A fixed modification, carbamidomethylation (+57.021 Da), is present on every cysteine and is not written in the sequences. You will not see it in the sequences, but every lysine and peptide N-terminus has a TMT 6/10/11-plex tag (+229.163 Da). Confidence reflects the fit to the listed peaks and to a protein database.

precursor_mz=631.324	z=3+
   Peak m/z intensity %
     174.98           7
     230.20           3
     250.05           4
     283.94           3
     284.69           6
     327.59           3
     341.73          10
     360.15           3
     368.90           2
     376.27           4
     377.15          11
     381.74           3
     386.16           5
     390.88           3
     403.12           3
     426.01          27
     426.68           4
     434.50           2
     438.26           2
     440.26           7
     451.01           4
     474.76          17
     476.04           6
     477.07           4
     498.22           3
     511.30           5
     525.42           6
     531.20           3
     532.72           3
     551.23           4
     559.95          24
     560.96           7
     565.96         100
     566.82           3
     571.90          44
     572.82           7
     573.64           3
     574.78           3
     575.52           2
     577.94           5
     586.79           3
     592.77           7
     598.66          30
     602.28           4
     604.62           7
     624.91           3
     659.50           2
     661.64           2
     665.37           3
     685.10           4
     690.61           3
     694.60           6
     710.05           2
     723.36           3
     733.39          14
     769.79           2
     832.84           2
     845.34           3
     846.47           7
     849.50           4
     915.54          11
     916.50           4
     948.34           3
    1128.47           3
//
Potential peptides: {"RLS(ph)NVS(ph)LTGVSTIR": "firm"}
Modifications: phosphorylation on S3 and phosphorylation on S6; Molecular formula: C71[13C]4H137N22[15N]O29P2; Calculated mass: 1890.9532 Da; Explained intensity: 25%; Cleavages seen: 5 of 13; Organism: Homo sapiens; Measured neutral mass: 1890.950 Da; Order taken from the database: L2-S6, T8-V10, S11-I13
What each peak is:
- 598.66: precursor-H3PO4³⁺
- 474.76: b6-H3PO4²⁺
- 733.39: y7
- 915.54: y9-H3PO4
- 341.73: b4-H3PO4²⁺
- 846.47: y8
- 174.98: y1
- 476.04: y4
- 284.69: b3-H3PO4²⁺
- 386.16: b1
- 916.50: y9-H3PO4 isotope
- 531.20: b7-H3PO4²⁺
- 1128.47: y11-H3PO4
- 948.34: b6-H3PO4

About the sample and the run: Sample origin: Homo sapiens. Conditions of this sample: material: liver biopsy; clinical group: chronic hepatitis C virus infection; treatment: before and after direct-acting antiviral therapy mixed in TMT plex. The data come from Orbitrap Fusion. Low-resolution MS/MS; allow 0.5 m/z on fragment masses.